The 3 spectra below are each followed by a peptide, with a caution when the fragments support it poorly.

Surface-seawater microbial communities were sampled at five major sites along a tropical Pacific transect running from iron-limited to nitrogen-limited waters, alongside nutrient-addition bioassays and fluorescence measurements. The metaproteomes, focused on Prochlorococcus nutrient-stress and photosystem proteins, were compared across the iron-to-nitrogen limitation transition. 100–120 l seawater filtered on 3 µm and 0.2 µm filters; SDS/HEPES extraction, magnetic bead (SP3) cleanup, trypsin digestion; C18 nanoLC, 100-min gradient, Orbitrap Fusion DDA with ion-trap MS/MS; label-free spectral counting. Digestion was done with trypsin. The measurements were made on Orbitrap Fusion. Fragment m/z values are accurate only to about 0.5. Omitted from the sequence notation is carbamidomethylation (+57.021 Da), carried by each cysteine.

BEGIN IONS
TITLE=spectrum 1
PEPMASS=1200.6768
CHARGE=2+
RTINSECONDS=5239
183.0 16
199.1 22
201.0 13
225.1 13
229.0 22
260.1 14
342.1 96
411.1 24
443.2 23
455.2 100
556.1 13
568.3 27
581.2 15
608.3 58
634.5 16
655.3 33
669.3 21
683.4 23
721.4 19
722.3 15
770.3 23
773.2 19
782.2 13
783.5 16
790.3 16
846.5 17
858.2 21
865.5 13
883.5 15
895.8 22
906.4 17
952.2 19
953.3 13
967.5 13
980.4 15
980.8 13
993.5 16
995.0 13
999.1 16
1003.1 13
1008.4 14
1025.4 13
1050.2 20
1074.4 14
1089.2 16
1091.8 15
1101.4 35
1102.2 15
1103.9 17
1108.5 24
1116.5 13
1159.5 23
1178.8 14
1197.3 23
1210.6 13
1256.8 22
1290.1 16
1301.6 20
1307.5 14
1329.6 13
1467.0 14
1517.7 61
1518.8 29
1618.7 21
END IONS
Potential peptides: no reliable match
Observed mass: 2399.339 Da

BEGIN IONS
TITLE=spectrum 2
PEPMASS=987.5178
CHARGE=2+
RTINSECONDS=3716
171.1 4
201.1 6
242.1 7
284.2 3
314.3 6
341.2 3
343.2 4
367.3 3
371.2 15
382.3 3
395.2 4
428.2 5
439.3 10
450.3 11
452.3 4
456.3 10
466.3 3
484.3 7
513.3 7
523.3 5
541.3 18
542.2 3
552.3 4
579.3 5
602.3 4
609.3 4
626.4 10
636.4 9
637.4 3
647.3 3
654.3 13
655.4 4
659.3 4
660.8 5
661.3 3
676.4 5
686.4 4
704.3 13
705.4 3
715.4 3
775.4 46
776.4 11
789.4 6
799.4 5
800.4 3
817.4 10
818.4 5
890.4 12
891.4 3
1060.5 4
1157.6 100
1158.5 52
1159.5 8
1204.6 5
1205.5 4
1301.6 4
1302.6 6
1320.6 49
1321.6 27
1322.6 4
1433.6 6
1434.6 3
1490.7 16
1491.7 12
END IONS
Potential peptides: no peptide assigned
Observed mass: 1973.021 Da

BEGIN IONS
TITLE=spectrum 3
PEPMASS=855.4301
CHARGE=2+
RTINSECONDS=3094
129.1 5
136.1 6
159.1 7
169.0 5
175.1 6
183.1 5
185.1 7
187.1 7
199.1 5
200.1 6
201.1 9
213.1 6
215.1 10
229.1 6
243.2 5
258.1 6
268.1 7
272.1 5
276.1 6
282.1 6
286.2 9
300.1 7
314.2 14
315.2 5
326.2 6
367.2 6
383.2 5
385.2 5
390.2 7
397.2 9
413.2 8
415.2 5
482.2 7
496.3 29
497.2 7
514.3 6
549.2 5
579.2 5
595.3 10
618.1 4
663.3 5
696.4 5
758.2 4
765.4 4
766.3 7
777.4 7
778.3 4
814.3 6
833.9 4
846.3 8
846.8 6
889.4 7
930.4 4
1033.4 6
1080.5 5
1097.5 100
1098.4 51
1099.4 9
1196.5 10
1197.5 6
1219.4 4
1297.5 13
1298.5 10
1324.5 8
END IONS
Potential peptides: unidentified
Observed mass: 1708.846 Da